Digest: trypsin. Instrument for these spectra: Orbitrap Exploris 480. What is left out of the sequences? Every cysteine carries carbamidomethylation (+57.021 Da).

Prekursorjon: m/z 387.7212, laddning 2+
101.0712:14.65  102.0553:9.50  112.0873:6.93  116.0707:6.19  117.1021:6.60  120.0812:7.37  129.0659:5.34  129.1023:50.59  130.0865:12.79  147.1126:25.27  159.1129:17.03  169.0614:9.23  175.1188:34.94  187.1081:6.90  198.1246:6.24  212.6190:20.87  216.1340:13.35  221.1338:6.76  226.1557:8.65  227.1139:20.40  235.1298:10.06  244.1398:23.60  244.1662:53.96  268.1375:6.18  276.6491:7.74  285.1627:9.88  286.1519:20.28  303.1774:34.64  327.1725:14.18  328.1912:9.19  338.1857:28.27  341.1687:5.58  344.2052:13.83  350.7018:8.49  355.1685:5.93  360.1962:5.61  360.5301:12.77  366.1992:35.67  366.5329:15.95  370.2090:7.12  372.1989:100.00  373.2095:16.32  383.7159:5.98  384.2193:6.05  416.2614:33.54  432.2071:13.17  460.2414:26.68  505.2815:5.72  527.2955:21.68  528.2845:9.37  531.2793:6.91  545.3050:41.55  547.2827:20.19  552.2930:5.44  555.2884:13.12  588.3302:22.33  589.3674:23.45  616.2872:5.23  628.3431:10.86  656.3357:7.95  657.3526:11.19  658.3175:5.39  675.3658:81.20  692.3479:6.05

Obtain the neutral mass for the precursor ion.
That works out to 773.428 Da: (m/z − 1.00728) × 2.

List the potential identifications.
1) VSKSEPK (99%)

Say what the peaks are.
147.1126 -> y1, 244.1662 -> y2, 373.2095 -> y3, 460.2414 -> y4, 588.3302 -> y5, 675.3658 -> y6, 338.1857 -> y6^2+, 187.1081 -> b2, 531.2793 -> b5, 129.1023 -> y1-18, 130.0865 -> y1-17, 226.1557 -> y2-18, 657.3526 -> y6-18, 159.1129 -> a2, 432.2071 -> int. SKSE, 102.0553 -> imm(E)